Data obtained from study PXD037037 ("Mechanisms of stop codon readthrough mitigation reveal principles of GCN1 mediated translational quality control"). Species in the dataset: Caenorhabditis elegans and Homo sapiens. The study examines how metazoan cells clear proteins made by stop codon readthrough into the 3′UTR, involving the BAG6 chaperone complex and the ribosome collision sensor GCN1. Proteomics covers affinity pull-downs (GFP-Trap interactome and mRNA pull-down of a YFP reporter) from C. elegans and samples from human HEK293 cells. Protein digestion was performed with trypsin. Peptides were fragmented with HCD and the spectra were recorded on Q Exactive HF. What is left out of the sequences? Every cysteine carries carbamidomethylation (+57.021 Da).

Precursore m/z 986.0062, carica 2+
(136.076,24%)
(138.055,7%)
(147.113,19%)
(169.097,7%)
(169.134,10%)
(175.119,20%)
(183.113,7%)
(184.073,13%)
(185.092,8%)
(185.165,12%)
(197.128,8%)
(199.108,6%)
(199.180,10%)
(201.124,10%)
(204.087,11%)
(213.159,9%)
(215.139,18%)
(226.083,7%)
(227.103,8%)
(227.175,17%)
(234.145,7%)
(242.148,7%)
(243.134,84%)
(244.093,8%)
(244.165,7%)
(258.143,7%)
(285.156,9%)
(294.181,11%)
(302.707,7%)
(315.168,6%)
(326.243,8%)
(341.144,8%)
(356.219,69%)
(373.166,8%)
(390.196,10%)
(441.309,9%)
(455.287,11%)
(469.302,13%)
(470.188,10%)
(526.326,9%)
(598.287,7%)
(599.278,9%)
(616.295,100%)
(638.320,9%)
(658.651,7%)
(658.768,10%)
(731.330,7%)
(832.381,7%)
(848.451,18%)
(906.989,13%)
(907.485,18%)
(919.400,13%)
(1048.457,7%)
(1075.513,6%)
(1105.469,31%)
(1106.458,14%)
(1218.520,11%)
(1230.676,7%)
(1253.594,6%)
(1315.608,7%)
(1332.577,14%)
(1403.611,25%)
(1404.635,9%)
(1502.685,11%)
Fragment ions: y1 +K = 147.11, y3 +NE = 390.20, y5 +PE = 616.30, y6 +D = 731.33, y7 +T = 832.38, y8 +S = 919.40, y9 +E = 1048.46, y10 +G = 1105.47, y12 +NL = 1332.58, y13 +A = 1403.61, y14 +V = 1502.69, b2 +IE = 243.13, b3 +L = 356.22, b4 +L = 469.30, y2-H2O = 258.14, y3-NH3 = 373.17, y5-H2O = 598.29, y5-NH3 = 599.28, a2 = 215.14, a4 = 441.31, internal LV-CO = 185.17, internal PE-CO = 199.11, internal LL-CO = 199.18, internal LV = 213.16, internal EN-H2O = 226.08, internal PE = 227.10, internal LL = 227.18, internal EN = 244.09, internal VAN = 285.16, internal LLV = 326.24, internal PEN = 341.14, internal ELLV = 455.29, internal PENE = 470.19
Ranked matches:
1. IELLVANLGESTDPENEK - 99%
Formula: C84H139N21O33
Calculated mass: 1969.9844 Da
Error: +6.8 ppm
Bonds covered: 13 of 17
Protein: Protein atz-1 (atz-1, Q19872)
Position in protein: 107-124
Observed mass: 1969.998 Da
Stretches of unproven order: I1-E2, N7-L8, P14-E15, N16-E17